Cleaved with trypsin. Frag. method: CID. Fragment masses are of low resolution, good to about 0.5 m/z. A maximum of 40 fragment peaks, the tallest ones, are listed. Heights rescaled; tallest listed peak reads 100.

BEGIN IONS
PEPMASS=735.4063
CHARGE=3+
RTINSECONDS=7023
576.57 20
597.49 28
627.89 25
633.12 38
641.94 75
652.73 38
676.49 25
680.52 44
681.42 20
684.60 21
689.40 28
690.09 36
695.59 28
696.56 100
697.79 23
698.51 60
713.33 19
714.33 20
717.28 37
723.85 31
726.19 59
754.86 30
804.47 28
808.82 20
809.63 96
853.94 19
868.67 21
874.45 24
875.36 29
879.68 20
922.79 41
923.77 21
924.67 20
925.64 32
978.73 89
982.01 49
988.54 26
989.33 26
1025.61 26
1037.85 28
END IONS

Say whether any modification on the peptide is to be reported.
Yes, record a heavy SILAC label on R5 and a heavy SILAC label on K19.

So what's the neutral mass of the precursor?
It is 2203.197 Da, since (m/z − 1.00728) × 3 gives that value.

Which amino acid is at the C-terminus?
K, lysine.

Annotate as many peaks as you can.
| m/z | ion |
|---|---|
| 597.49 | y5 |
| 696.56 | y6 |
| 809.63 | y7 |
| 922.79 | y8 |
| 633.12 | y11 2+ |
| 978.73 | y17 2+ |
| 641.94 | b11 2+ |
| 698.51 | b12 2+ |
| 804.47 | b14 2+ |
| 868.67 | b15 2+ |
| 925.64 | b16 2+ |
| 982.01 | b17 2+ |
| 1025.61 | b18 2+ |
| 923.77 | y8 isotope |

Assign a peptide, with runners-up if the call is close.
FTPER(+10.01)EIGNDLLIVQNLSK(+8.01), probability 99%

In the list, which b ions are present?
b11, b12, b14, b15, b16, b17 and b18.

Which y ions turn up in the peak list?
y5, y6, y7, y8, y11 and y17.

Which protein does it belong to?
ABC transporter ATP-binding protein (NWMN_1303, A0A0H3KCP0), residues 309 to 327.